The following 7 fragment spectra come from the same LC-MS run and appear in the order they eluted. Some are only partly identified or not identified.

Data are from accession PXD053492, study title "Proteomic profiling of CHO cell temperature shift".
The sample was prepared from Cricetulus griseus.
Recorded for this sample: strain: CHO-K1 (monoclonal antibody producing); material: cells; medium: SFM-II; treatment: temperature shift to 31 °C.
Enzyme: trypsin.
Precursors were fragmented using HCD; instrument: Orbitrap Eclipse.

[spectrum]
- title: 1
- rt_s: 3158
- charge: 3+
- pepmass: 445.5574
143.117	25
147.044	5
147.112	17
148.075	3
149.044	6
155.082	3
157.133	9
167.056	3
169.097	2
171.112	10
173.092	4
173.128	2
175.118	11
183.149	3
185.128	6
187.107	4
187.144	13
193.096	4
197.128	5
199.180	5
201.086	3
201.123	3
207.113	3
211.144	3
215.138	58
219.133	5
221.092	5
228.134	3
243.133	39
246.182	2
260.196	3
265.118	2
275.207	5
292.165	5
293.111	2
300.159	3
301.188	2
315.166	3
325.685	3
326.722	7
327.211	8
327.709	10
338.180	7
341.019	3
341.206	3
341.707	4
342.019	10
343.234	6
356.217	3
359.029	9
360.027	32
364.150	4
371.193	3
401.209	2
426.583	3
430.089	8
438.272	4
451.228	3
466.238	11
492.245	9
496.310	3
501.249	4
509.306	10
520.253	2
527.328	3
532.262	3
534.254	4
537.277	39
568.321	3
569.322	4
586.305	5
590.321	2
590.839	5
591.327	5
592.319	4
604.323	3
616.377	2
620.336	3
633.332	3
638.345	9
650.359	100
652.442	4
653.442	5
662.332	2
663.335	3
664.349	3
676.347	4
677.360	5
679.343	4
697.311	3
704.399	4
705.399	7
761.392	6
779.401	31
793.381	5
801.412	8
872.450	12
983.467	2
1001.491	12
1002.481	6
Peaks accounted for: 147.112 [y1 +K], 275.207 [y2 +K], 438.272 [y3 +Y], 509.306 [y4 +A], 638.345 [y5 +E], 801.412 [y6 +Y], 401.209 [y6(2+)], 872.450 [y7 +A], 1001.491 [y8 +E], 501.249 [y8(2+)], 586.305 [y10(2+) +GI], 221.092 [b2 +YG], 534.254 [b5 +IEA], 697.311 [b6 +Y], 620.336 [y5-H2O], 492.245 [y8-H2O(2+)], 193.096 [a2]
Peptide: YGIEAYEAYKK, 0.90
Calculated mass: 1333.6554 Da | Residues whose order the peaks leave open: none

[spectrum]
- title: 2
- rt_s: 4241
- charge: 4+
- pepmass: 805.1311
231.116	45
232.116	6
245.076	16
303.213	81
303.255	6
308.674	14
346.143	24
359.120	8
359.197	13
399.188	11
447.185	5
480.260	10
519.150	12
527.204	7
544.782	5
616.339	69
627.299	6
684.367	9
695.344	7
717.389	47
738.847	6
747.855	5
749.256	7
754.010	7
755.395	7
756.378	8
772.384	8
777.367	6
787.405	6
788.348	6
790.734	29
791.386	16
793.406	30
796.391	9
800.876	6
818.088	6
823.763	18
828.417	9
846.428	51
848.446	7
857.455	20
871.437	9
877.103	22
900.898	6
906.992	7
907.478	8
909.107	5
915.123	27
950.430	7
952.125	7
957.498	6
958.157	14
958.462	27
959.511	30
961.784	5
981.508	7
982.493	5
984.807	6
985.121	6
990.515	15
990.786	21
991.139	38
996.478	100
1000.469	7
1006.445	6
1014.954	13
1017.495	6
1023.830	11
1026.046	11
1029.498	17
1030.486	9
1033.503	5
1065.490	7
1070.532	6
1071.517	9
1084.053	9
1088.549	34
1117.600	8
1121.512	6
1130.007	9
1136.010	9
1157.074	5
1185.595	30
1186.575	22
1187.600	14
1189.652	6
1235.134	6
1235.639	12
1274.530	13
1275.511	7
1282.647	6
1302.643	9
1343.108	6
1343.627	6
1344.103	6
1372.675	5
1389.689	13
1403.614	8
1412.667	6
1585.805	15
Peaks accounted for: 303.213 [y2 +KR], 616.339 [y5 +PTD], 308.674 [y5(2+)], 717.389 [y6 +T], 359.197 [y6(2+)], 846.428 [y7 +E], 959.511 [y8 +L], 480.260 [y8(2+)], 1088.549 [y9 +E], 544.782 [y9(2+)], 1302.643 [y11 +DV], 1389.689 [y12 +S], 695.344 [y12(2+)], 1585.805 [y14 +PV], 793.406 [y14(2+)], 857.455 [y15(2+) +K], 906.992 [y16(2+) +V], 957.498 [y17(2+) +T], 1026.046 [y18(2+) +H], 684.367 [y18(3+)], 1157.074 [y20(2+) +FD], 1185.595 [y21(2+) +G], 790.734 [y21(3+)], 1235.134 [y22(2+) +V], 823.763 [y22(3+)], 877.103 [y23(3+) +C[Carbamidomethyl]], 915.123 [y24(3+) +N], 996.478 [y26(3+) +DE], 1029.498 [y27(3+) +V], 231.116 [b2 +MV], 346.143 [b3 +D], 749.256 [b6 +ENC[Carbamidomethyl]], 1065.490 [b19(2+)], 1130.007 [b20(2+) +E], 828.417 [y7-H2O], 1070.532 [y9-H2O], 1071.517 [y9-NH3], 1372.675 [y12-NH3], 848.446 [y15-H2O(2+)], 1121.512 [b20-NH3(2+)], 800.876 [p-NH3(4+)], 245.076 [internal-DE], 359.120 [internal-DEN], 399.188 [internal-PVSD], 519.150 [internal-DENC[Carbamidomethyl]], 627.299 [internal-PVSDVE], 1235.639 [y22(2+)+i]
Peptide: MVDENC[Carbamidomethyl]VGFDHTVKPVSDVELETPTDKR, 0.99
Calculated mass: 3216.5067 Da | Residues whose order the peaks leave open: F9-D10, P15-V16, D18-V19, P24-D26, K27-R28

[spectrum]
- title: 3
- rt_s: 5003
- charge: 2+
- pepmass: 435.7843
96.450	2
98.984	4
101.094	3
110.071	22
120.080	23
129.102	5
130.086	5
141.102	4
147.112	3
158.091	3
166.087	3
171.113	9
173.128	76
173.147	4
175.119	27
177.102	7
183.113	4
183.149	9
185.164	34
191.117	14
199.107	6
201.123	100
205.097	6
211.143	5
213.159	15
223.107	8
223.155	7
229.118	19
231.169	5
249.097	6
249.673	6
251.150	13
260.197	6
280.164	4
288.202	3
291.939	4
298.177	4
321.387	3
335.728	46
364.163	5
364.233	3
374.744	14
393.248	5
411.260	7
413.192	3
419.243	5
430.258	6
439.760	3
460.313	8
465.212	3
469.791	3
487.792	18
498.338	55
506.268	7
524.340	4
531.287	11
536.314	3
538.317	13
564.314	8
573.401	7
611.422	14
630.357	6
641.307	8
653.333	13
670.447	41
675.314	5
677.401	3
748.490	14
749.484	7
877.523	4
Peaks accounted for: 147.112 [y1 +K], 260.197 [y2 +L], 460.313 [y4 +SI], 573.401 [y5 +L], 670.447 [y6 +P], 335.728 [y6(2+)], 201.123 [b2 +SL], 298.177 [b3 +P], 411.260 [b4 +L], 129.102 [y1-H2O], 130.086 [y1-NH3], 183.113 [b2-H2O], 280.164 [b3-H2O], 393.248 [b4-H2O], 173.128 [a2], 524.340 [internal-PLSIL]
Peptide: SLPLSILK, 0.99
Calculated mass: 869.5586 Da | Residues whose order the peaks leave open: S1-L2, S5-I6
Likely also present: LHLEAIVENLR (3+, m/z 436.25): 175.119 [y1], 251.150 [b2], 288.202 [y2], 364.233 [b3], 531.287 [y4], 564.314 [b5], 630.357 [y5], 677.401 [b6]

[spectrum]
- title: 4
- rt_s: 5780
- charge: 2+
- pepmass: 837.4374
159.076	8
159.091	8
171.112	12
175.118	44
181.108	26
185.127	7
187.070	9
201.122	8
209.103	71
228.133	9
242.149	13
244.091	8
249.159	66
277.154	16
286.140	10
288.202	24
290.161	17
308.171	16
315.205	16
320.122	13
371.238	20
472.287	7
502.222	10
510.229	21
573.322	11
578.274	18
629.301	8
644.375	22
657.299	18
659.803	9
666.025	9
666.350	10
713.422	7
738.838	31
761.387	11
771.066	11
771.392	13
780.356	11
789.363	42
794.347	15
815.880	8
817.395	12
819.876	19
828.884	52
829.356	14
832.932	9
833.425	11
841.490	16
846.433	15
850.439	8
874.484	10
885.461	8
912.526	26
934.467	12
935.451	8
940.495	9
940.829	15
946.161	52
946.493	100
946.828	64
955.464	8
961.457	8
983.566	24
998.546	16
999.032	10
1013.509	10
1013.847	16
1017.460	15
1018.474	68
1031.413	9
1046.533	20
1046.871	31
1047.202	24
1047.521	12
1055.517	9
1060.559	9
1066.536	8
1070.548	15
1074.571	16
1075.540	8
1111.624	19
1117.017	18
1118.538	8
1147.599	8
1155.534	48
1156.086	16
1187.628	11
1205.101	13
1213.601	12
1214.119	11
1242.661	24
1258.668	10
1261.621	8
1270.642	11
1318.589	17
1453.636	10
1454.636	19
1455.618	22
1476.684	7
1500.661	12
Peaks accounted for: 175.118 [y1 +R], 472.287 [y4 +PTV], 761.387 [y7 +SAM], 874.484 [y8 +L], 1074.571 [y10 +EA], 1187.628 [y11 +I], 1258.668 [y12 +A]
Peptide: STQVAIEALSAMPTVR, 0.60
Likely also present: FDGIMQAAQAASIPVR (2+, m/z 837.93): 320.122 [b3], 371.238 [y3], 841.490 [y8], 912.526 [y9], 983.566 [y10], 1111.624 [y11], 1242.661 [y12]

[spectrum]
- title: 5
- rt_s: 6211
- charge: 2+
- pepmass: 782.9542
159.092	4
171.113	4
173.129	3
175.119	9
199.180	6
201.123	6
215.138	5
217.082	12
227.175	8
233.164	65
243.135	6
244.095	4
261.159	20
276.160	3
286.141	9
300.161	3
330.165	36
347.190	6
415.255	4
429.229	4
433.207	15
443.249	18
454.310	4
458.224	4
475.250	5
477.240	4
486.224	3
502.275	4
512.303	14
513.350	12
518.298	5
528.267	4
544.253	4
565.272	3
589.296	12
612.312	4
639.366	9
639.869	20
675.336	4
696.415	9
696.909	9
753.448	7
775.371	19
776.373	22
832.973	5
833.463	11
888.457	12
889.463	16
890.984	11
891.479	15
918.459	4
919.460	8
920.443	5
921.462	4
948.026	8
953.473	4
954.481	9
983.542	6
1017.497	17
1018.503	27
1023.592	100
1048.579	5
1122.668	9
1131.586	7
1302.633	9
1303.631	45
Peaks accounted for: 175.119 [y1 +R], 1023.592 [y10], 512.303 [y10(2+)], 1122.668 [y11 +V], 217.082 [b2 +SE], 330.165 [b3 +L], 443.249 [b4 +L], 639.366 [b6 +VP], 415.255 [a4]
Peptide: SELLVPGSQLVLGPR, 0.90
Calculated mass: 1563.8984 Da | Residues whose order the peaks leave open: S1-E2, G7-P14
Likely also present: FLGDIEIWNQAEK (2+, m/z 781.89): 261.159 [b2], 347.190 [y3], 433.207 [b4], 475.250 [y4], 589.296 [y5], 675.336 [b6], 775.371 [y6], 888.457 [y7], 1017.497 [y8], 1302.633 [y11]

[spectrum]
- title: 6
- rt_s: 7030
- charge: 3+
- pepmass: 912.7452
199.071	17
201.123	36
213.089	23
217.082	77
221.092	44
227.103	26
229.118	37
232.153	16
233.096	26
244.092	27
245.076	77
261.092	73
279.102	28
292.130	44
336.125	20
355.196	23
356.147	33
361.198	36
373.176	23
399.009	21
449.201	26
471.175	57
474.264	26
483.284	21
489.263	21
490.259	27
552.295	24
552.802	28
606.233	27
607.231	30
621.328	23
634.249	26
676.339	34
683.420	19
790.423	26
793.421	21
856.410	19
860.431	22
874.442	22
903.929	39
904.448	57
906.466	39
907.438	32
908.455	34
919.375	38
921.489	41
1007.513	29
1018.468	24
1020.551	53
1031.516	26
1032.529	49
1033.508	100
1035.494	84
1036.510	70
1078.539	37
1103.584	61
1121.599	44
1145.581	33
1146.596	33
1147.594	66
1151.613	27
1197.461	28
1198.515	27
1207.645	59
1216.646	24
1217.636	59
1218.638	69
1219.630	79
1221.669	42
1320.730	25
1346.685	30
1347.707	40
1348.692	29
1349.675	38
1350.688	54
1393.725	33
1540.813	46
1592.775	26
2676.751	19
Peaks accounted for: 279.102 [y2 +EM], 1197.461 [y10], 221.092 [b2 +YG], 292.130 [b3 +A], 921.489 [b9], 1020.551 [b10 +V], 1121.599 [b11 +T], 261.092 [y2-H2O], 904.448 [b9-NH3], 1103.584 [b11-H2O], 552.295 [b11-H2O(2+)], 874.442 [b17-H2O(2+)], 552.802 [b11-H2O(2+)+i]
Peptide: YGAFVKPSAVTVGDFPEEDYGLDEM, 0.90
Calculated mass: 2735.2313 Da | Residues whose order the peaks leave open: Y1-G2, F4-A9, V12-F15, P16-D23, E24-M25

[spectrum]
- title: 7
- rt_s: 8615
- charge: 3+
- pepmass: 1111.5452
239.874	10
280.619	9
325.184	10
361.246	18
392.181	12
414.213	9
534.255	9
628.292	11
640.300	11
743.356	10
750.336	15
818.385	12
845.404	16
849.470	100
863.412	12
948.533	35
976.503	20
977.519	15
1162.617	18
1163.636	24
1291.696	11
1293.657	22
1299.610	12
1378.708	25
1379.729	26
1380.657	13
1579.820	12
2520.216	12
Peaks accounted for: 361.246 [y3 +TLK], 849.470 [y7], 948.533 [y8 +V], 1162.617 [y10 +DV], 1291.696 [y11 +E], 1378.708 [y12 +S], 392.181 [b3 +YID], 534.255 [b5 +AA], 750.336 [b7 +SE], 863.412 [b8 +L], 976.503 [b9 +I], 845.404 [b8-H2O]
Peptide: YIDAASELIVYTYFFSASEDVVPEYVTLK, 0.90
Calculated mass: 3331.6428 Da | Residues whose order the peaks leave open: Y1-D3, S6-E7, V10-A17, D20-V21, P23-V26, T27-K29